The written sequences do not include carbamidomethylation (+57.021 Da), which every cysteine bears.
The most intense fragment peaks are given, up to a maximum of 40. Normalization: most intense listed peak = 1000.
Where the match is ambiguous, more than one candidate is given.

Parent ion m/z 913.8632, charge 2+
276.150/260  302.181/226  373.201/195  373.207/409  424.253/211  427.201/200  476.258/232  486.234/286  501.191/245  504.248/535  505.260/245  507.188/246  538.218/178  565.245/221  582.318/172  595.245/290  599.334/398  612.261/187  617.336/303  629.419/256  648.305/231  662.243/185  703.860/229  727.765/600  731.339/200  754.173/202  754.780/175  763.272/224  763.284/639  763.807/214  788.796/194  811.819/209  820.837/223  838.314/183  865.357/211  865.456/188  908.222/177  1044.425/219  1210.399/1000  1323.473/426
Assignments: 538.218 = y4; 595.245 = y5; 838.314 = y7; 1210.399 = y9; 1323.473 = y10; 662.243 = y10++; 727.765 = y11++; 763.284 = y12++; 373.207 = b4; 504.248 = b5; 617.336 = b6; 754.780 = y12-NH3++; 486.234 = b5-H2O
Possible sequences:
#1 STLAMIY[Phospho]EDQGDM[Oxidation]EK (confidence 99%)
PTMs: phosphorylation on Y7 and oxidation on M13
Chemical formula: C72H116N17O32PS2
Calculated monoisotopic mass: 1825.7151 Da
Matched intensity: 46%
Bonds covered: 7 of 14
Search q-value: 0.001
Source protein: General transcription factor 3C polypeptide 3 (GTF3C3, Q9Y5Q9)
Position in protein: 187-201
Species: Homo sapiens
Specificity: one end was not made by the enzyme
Order taken from the database: S1-L3, Y7-E8, D9-Q10, D12-K15

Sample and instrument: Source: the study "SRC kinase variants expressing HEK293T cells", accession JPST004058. The sample comes from Homo sapiens. Recorded for this sample: strain: HEK293T; material: cell lysate; extract: TiO2 phosphopeptide enrichment. Digestion: trypsin.